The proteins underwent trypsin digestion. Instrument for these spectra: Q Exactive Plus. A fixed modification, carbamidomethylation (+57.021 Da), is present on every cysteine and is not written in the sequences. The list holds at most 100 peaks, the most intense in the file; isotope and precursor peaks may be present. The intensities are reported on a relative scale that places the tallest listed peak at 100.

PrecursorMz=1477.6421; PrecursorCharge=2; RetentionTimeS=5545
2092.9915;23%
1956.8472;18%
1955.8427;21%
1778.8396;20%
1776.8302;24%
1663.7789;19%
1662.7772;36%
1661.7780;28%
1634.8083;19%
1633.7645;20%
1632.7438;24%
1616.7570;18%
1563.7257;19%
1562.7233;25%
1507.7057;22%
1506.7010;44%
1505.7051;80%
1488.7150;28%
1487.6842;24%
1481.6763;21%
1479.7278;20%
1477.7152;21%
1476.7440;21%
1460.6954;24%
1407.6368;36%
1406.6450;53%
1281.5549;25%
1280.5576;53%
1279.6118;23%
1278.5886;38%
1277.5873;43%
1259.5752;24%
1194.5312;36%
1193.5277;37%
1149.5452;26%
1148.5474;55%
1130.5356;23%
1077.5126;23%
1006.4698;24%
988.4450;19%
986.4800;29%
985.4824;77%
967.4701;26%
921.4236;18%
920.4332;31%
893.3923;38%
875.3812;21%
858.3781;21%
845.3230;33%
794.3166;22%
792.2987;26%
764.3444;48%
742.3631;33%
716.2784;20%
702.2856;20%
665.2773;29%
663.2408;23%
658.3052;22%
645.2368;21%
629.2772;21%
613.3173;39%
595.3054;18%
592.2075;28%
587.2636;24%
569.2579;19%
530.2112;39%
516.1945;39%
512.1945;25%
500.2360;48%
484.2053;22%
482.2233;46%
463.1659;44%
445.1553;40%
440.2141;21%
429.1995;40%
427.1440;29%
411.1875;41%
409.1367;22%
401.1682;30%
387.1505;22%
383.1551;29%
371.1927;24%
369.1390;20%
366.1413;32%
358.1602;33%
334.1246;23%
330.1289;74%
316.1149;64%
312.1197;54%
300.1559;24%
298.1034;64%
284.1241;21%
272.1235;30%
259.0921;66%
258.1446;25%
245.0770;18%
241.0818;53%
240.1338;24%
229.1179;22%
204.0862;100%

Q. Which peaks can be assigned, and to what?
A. 334.1246 y3+, 463.1659 y4+, 592.2075 y5+, 663.2408 y6+, 792.2987 y7+, 245.0770 b2+, 358.1602 b3+, 429.1995 b4+, 500.2360 b5+, 613.3173 b6+, 742.3631 b7+, 985.4824 b9+, 1148.5474 b10+, 1277.5873 b11+, 1406.6450 b12+, 1505.7051 b13+, 1562.7233 b14+, 1661.7780 b15+, 1776.8302 b16+, 259.0921 y2-H2O+, 316.1149 y3-H2O+, 445.1553 y4-H2O+, 645.2368 y6-H2O+, 845.3230 y8-H2O+, 411.1875 b4-H2O+, 482.2233 b5-H2O+, 595.3054 b6-H2O+, 967.4701 b9-H2O+, 1130.5356 b10-H2O+, 1259.5752 b11-H2O+, 1487.6842 b13-H2O+, 1477.7152 a13+, 272.1235 GVD internal, 300.1559 DLA internal, 312.1197 EAE-H2O internal, 330.1289 EAE internal, 371.1927 DLAA internal, 387.1505 AEEG internal, 401.1682 EAEA internal, 986.4800 b9+ 13C, 1149.5452 b10+ 13C, 1278.5886 b11+ 13C, 1407.6368 b12+ 13C, 1506.7010 b13+ 13C, 1507.7057 b13+ 13C2, 1563.7257 b14+ 13C, 1662.7772 b15+ 13C, 1663.7789 b15+ 13C2

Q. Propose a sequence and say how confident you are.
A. EDLAALEKDYEEVGVDSVEAEAEEGEE
Estimated confidence: very high
Other candidates: none found